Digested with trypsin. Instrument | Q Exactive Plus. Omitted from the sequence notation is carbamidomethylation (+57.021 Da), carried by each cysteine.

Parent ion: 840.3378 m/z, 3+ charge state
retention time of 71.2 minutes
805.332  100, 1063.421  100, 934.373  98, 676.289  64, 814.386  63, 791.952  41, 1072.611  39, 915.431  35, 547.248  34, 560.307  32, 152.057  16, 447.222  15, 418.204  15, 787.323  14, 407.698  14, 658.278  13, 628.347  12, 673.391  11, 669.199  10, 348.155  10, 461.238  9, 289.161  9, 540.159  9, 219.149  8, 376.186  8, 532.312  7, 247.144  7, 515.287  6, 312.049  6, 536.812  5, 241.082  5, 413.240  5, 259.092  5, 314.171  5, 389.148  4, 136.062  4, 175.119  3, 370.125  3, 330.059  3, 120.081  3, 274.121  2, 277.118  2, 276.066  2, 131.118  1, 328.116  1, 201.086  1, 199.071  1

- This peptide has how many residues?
  20 residues in total.

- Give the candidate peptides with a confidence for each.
  1. VFEALIQDDS[+79.9663]EEEEEEEENR, 99%

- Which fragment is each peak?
  y6+ 805.332, y8+ 1063.421, y7+ 934.373, y5+ 676.289, y4+ 547.248, b5+ 560.307, b4+ 447.222, y3+ 418.204, y6-H2O+ 787.323, y5-H2O+ 658.278, b6+ 673.391, internal-FEA 348.155, internal-FEAL 461.238, y2+ 289.161, a2+ 219.149, b3+ 376.186, a5+ 532.312, b2+ 247.144, internal-EE-H2O 241.082, internal-EE 259.092, internal-EAL 314.171, y1+ 175.119, immonium F 120.081, internal-FE 277.118, internal-EA 201.086

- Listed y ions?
  y1, y2, y3, y4, y5, y6, y7 and y8.

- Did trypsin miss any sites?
  There are none.

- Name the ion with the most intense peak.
  At m/z 805.332: y6+, corresponding to the last 6 residues (EEEENR), charge 1+.

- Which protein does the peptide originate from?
  ATP-binding cassette sub-family F member 1 (Abcf1, Q6P542), residues 129 to 148.